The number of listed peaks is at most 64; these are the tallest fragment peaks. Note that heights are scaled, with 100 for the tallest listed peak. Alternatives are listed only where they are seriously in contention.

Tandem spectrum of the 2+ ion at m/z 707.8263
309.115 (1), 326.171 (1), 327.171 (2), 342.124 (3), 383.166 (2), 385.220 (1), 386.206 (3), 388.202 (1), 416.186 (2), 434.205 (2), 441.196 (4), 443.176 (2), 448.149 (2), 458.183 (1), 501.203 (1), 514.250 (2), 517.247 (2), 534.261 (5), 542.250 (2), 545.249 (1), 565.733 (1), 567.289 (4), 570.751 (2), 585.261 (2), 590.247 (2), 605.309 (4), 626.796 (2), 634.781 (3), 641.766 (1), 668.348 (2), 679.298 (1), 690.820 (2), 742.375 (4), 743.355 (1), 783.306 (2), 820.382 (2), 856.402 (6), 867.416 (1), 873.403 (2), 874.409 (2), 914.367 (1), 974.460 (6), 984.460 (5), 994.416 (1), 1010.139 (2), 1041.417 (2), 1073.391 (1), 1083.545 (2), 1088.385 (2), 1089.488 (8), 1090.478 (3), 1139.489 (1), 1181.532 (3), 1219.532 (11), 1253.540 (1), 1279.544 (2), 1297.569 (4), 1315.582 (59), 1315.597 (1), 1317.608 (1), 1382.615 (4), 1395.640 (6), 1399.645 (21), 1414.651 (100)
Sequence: VPEN[+0.9840]TMHAMQQK
ID confidence: 0.99
Could also be: none found
PTMs: deamidation on N4
Chemical formula: C58H95N17O20S2
Monoisotopic mass: 1413.6381 Da
Precursor error: -0.0 ppm
Explained intensity: 64%
From protein: Alpha-actinin-1 (ACTN1, P12814)
Protein's organism: Homo sapiens
Observed mass: 1413.638 Da
Order taken from the database: P2-E3, M9-Q10
Peaks accounted for: y4 = 534.261, y5 = 605.309, y6 = 742.375, y7 = 873.403, y8 = 974.460, y9 = 1089.488, y9^2+ = 545.249, y11 = 1315.582, b3 = 326.171, b4 = 441.196, b5 = 542.250, b10^2+ = 570.751, b11^2+ = 634.781, y3-H2O = 385.220, y3-NH3 = 386.206, y4-NH3 = 517.247, y11-H2O = 1297.569, b9-H2O = 994.416, a5 = 514.250, prec = 1414.651, internal PEN[+0.9840]T = 443.176

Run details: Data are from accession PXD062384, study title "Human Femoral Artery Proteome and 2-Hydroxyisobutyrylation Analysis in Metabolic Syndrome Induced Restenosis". Taxonomy: Homo sapiens. The protease used was trypsin. MS instrument: timsTOF Pro. Processing: isotope clusters collapsed and converted to charge 1; other peaks left as measured.